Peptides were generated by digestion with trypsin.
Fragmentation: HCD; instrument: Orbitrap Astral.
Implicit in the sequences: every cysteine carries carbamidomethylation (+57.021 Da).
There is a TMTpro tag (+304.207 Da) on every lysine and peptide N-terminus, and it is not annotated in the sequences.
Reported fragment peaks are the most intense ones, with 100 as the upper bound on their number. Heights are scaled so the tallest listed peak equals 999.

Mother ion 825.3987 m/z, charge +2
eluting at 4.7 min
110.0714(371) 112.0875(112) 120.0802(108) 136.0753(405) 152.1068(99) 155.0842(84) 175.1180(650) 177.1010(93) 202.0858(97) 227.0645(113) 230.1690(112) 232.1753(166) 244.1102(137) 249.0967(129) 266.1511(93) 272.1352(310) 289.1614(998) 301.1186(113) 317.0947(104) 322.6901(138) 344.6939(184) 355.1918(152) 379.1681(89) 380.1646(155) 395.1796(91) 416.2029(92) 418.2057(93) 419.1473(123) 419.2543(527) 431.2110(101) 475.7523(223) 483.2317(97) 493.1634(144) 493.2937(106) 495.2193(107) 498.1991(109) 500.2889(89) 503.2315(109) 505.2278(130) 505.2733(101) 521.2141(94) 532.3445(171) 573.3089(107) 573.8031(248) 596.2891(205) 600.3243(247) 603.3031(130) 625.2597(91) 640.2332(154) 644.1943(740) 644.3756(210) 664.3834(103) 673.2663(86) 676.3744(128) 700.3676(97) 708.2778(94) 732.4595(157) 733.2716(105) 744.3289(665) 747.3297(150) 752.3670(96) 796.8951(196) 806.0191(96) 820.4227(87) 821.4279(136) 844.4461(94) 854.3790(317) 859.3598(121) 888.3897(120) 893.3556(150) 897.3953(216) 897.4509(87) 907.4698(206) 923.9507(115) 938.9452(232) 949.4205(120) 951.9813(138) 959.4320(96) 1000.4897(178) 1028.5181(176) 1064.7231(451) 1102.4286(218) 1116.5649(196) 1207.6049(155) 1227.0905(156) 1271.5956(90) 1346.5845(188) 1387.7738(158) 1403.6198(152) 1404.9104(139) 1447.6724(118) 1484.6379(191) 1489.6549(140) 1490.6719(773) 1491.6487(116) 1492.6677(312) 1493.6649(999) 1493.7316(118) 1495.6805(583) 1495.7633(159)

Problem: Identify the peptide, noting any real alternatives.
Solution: NLCVDYYENR
Conf.: 0.99
Not ruled out: none close

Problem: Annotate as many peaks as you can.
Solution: [(175.1180, "y1"), (289.1614, "y2"), (418.2057, "y3"), (744.3289, "y5"), (859.3598, "y6"), (419.2543, "b1"), (532.3445, "b2"), (272.1352, "y2-17"), (664.3834, "a3"), (112.0875, "R-17 immonium"), (136.0753, "Y immonium")]

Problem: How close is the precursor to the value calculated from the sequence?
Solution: The theoretical m/z is 825.3993, which gives an error of -0.7 ppm.

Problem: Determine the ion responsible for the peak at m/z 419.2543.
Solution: The ion b1 accounts for m/z 419.2543: the first residue (N), charge 1+.

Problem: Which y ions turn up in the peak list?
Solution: y1, y2, y3, y5 and y6.